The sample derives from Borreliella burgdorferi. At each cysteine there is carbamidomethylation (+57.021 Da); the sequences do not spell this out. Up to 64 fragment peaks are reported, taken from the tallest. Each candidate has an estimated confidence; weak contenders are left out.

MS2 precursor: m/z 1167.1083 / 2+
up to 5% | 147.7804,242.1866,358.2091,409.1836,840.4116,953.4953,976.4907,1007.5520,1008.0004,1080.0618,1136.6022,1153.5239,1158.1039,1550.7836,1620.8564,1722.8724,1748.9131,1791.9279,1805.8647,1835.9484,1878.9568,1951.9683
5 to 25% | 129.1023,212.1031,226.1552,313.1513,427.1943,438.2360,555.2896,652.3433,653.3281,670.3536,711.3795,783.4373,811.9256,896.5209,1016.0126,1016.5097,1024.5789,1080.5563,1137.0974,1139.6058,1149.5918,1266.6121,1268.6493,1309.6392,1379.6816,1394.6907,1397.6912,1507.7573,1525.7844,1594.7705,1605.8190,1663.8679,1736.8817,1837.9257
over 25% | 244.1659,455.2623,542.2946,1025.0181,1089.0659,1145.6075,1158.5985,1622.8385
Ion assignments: {"y2": 244.17, "y3": 358.21, "y4": 455.26, "y5": 542.29, "y6": 670.35, "y7": 783.44, "y8": 896.52, "y9": 1024.58, "y10": 1139.61, "y11": 1268.65, "y12": 1397.69, "y13": 1525.78, "y14": 1622.84, "y14²⁺": 811.93, "y15": 1736.88, "y16": 1837.93, "b11": 1309.64, "b13": 1550.78, "b14": 1663.87, "b15": 1791.93, "b16": 1878.96, "y1-H2O": 129.10, "y2-H2O": 226.16, "y4-NH3": 438.24, "y6-H2O": 652.34, "y6-NH3": 653.33, "y9-NH3": 1007.55, "y12-H2O": 1379.68, "y14-NH3": 1605.82, "y18-H2O²⁺": 1016.51, "y19-H2O²⁺": 1080.56, "p-H2O²⁺": 1158.10, "p-NH3²⁺": 1158.60, "internal NP": 212.10, "internal TNP": 313.15, "internal QSPN": 427.19}
Interpretation: [Acetyl]-IKPN[Deamidated]TNPKEEDQIIQSPNPK
Estimated confidence: highly likely, 95%
Chemical formula: C101H165N27O36; Theoretical neutral mass: 2332.1911 Da; Backbone bonds with an ion: 15 of 19; Residues the ladder does not order: I1-N4, P19-K20